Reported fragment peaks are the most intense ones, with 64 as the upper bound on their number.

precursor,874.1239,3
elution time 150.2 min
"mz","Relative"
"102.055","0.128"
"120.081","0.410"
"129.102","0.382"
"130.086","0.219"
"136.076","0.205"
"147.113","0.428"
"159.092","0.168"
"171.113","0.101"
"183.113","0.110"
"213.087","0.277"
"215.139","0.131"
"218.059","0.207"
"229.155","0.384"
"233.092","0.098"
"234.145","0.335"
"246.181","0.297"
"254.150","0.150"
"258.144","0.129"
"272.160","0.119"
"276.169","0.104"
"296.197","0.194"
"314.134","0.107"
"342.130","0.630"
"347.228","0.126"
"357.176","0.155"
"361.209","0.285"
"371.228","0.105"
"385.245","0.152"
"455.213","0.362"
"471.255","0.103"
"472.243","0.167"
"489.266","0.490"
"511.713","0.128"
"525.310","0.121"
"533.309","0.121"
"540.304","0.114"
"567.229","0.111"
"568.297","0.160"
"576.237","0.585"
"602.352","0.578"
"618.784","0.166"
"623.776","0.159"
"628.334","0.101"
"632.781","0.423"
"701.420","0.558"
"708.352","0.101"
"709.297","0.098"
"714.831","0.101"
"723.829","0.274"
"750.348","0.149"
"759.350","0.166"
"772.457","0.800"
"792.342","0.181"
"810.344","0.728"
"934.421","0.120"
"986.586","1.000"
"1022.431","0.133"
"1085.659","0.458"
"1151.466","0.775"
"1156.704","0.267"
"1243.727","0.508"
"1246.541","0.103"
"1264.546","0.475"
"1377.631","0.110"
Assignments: 147.113 is y1 +K | 246.181 is y2 +V | 361.209 is y3 +D | 489.266 is y4 +Q | 602.352 is y5 +L | 701.420 is y6 +V | 772.457 is y7 +A | 986.586 is y9 +LT | 1085.659 is y10 +V | 1156.704 is y11 +A | 1243.727 is y12 +S | 218.059 is b2 +GC[+57.0215] | 709.297 is b6 | 810.344 is b7 +T | 1022.431 is b9 +PD | 511.713 is b9^2 | 1151.466 is b10 +E | 576.237 is b10^2 | 1264.546 is b11 +L | 632.781 is b11^2 | 1377.631 is b12 +L | 129.102 is y1-18 | 130.086 is y1-17 | 229.155 is y2-17 | 471.255 is y4-18 | 472.243 is y4-17 | 792.342 is b7-18 | 567.229 is b10-18^2 | 1246.541 is b11-18 | 623.776 is b11-18^2 | 723.829 is b13-18^2 | 759.350 is b14-18^2 | 171.113 is int. AV | 213.087 is int. PD | 215.139 is int. LT | 254.150 is int. LSA-18 | 258.144 is int. SAV | 272.160 is int. LSA | 276.169 is int. FK | 314.134 is int. TPD | 342.130 is int. PDE | 357.176 is int. LQD | 371.228 is int. LSAV | 385.245 is int. LLSA | 455.213 is int. PDEL | 568.297 is int. PDELL | 102.055 is Imm-E | 120.081 is Imm-F
Rank 1: GC[+57.0215]FKDTTPDELLSAVLTAVLQDVK
Certainty: 99%
Alternative assignments: none
PTMs: carbamidomethylation on C2
Formula: C115H190N28O39S
Calculated monoisotopic mass: 2619.3466 Da
Source protein: 3-ketoacyl-CoA thiolase B, peroxisomal (Acaa1b, Q8VCH0)
Organism: Mus musculus
Observed mass: 2619.350 Da

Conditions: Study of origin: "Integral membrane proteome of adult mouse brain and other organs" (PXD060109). Biological source: Mus musculus. Recorded for this sample: genotype: wild type; material: kidney; extract: integral membrane fraction (carbonate-extracted); time: adult. Digestion enzyme: trypsin.